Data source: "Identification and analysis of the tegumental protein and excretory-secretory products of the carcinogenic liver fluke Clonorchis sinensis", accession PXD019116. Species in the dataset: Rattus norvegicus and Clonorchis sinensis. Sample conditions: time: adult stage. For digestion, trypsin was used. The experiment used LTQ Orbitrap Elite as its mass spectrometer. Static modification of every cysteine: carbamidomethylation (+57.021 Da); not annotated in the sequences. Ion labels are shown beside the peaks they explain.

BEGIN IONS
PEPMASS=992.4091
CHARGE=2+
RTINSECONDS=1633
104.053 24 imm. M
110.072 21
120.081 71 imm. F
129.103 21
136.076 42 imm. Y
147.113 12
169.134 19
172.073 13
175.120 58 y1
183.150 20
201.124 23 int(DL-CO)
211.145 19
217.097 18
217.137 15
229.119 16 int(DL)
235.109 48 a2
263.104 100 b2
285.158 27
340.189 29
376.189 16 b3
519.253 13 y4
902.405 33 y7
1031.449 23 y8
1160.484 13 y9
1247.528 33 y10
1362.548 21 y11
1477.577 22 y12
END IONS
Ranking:
1. FDLMDDSEEGYYNTER	very high
PTMs: none
Matched intensity: 72%
Neutral mass: 1982.804 Da
Order not shown by the fragments: F1-D2, G10-Y12, N13-E15